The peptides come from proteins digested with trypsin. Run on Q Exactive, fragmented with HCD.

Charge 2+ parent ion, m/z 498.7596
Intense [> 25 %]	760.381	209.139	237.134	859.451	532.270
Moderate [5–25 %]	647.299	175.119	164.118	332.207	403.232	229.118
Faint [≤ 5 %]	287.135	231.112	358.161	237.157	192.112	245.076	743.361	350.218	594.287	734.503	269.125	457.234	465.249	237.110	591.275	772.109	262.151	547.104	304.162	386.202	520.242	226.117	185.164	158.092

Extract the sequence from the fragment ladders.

The precursor m/z of 498.7596 at charge 2+ translates to a neutral mass of 995.505 Da.

With water plus a proton (19.018) as the starting point, the y ladder from the C-terminus reads:
y1 175.119: +156.101 = R
y2 304.162: +129.043 = E
y3 403.232: +99.070 = V
y4 532.270: +129.038 = E
y5 647.299: +115.029 = D
y6 760.381: +113.082 = L/I
y7 859.451: +99.070 = V
Intact peptide (MH+) less the final y ion: 137.06 = H

b ions in order from the N-terminus, measured from a proton (1.007):
b2 237.134: +236.127 = a mass that would fit H + V
b3 350.218: +113.084 = L/I
b4 465.249: +115.031 = D
b5 594.287: +129.038 = E
Taking water and the last b ion from MH+ leaves 384.21 = a stretch of undetermined residues

Result: HVIDEVER, 995.504 Da (calculated). Caveat: nothing in these steps tells L from I.

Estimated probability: 99%
Peaks accounted for: [(760.381, "y6"), (209.139, "a2"), (237.134, "b2"), (859.451, "y7"), (532.270, "y4"), (647.299, "y5"), (175.119, "y1"), (332.207, "b3-18"), (403.232, "y3"), (229.118, "int(ID)"), (287.135, "y2-17"), (358.161, "int(IDE)"), (245.076, "int(DE)"), (743.361, "y6-17"), (350.218, "b3"), (594.287, "b5"), (465.249, "b4"), (304.162, "y2"), (386.202, "y3-17"), (158.092, "y1-17")]